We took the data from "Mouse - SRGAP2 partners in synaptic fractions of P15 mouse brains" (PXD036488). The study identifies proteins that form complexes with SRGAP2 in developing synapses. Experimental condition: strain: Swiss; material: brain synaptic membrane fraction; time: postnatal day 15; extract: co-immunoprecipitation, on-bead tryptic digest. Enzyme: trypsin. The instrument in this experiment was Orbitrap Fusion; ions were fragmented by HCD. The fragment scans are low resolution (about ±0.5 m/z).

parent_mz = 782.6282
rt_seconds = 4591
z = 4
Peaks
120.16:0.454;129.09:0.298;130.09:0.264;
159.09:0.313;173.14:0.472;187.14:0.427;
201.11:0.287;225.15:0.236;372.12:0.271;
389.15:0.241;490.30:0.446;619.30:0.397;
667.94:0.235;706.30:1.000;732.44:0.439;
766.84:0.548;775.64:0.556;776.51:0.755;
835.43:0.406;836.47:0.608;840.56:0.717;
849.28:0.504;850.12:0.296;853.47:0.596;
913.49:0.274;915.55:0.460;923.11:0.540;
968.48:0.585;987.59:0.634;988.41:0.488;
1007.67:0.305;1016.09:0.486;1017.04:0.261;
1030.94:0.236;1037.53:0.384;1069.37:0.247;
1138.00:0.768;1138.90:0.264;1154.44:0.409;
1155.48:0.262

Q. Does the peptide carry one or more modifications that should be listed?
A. No, there is none to report.

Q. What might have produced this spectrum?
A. ALSSQHQARIEIESFFEGEDFSETLTR, 0.99

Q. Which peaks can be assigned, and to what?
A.
y6: 706.30
b20^2: 1138.00
b15-18^2: 840.56
b17^2: 987.59
y7: 853.47
y8: 968.48
b14^2: 775.64
b14-18^2: 766.84
b16^2: 923.11
b15^2: 849.28
b18^2: 1016.09
immonium F: 120.16
y4: 490.30
b13^2: 732.44
y10: 1154.44
y21^3 or y7-18: 835.43
y5: 619.30
y3-17: 372.12
y10 iso1: 1155.48
y3: 389.15
b12^2: 667.94

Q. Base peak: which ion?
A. You are looking at y6 at m/z 706.30, which corresponds to the last 6 residues (SETLTR), charge 1+.

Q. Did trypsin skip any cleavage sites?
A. The chain stayed uncut after R9, which makes 1.

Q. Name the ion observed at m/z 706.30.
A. m/z 706.30 is assigned as y6, that is, the last 6 residues (SETLTR), charge 1+.

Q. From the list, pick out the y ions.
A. y3, y4, y5, y6, y7, y8 and y10.